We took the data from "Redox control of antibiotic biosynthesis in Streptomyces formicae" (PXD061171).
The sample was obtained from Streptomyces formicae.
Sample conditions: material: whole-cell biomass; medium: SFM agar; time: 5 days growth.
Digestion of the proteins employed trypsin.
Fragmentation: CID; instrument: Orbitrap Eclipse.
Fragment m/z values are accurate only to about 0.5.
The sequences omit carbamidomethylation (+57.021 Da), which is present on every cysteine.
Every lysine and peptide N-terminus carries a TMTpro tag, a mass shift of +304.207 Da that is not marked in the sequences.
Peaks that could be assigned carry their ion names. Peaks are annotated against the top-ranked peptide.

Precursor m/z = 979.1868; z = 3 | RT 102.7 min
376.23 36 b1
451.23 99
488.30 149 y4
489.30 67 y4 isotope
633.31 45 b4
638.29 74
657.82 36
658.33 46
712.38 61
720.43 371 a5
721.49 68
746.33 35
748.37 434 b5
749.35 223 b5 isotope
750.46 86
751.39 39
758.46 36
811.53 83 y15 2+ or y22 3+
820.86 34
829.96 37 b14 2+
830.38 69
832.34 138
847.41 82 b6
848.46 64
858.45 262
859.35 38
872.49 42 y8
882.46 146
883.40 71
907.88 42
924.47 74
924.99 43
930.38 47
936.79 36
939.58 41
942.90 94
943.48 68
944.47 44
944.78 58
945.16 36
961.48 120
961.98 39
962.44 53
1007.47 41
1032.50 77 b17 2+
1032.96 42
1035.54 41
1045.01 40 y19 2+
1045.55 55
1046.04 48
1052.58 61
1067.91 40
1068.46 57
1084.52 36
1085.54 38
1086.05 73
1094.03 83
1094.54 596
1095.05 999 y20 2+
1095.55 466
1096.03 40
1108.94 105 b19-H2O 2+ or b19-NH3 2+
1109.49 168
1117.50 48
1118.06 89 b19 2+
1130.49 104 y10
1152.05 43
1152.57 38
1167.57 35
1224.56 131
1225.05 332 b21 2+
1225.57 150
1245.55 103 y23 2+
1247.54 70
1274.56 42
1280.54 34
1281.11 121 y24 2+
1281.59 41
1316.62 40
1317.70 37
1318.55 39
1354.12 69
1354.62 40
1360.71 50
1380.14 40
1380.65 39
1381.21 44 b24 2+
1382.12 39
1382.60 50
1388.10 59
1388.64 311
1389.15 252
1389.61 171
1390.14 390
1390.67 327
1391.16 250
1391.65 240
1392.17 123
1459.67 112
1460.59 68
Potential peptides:
#1 AAGEDVPVRDVSASFQ(deam)EAVVDVLTR (fairly high, 90%)
Monoisotopic mass: 2934.5259 Da; Precursor mass error: +4.3 ppm; Matched intensity: 32%; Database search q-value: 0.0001; Protein's organism: Streptomyces formicae